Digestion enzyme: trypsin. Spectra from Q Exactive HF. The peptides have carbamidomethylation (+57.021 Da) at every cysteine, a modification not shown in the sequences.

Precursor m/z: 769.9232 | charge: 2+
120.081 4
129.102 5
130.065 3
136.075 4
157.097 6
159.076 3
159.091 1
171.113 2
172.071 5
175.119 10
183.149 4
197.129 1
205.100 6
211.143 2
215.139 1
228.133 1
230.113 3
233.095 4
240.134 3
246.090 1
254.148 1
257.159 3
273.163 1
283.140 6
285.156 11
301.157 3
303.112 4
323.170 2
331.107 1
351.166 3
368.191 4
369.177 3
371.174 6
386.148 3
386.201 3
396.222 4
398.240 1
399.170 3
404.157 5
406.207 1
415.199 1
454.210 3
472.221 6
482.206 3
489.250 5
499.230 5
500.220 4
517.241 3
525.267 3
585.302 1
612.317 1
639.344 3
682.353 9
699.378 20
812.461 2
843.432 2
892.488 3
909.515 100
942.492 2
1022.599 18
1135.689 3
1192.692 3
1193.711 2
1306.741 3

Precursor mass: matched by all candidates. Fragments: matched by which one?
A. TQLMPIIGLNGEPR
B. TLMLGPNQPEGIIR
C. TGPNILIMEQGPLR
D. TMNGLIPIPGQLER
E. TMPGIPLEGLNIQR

Option D, TMNGLIPIPGQLER.

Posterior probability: 99%
Fragment ions:
y1 175.119
y6 699.378
y7 812.461
y8 909.515
y9 1022.599
y10 1135.689
y11 1192.692
y12 1306.741
b2 233.095
b4 404.157
b5 517.241
y5-NH3 585.302
y6-NH3 682.353
y8-NH3 892.488
b4-H2O 386.148
b5-H2O 499.230
b5-NH3 500.220
b6-H2O 612.317
a2 205.100
a5 489.250
internal GL 171.113
internal NG 172.071
internal IP-CO 183.149
internal IP 211.143
internal MN 246.090
internal PGQ 283.140
internal NGL 285.156
internal MNG 303.112
internal IPGQ 396.222
internal NGLI 398.240
internal PGQLE 525.267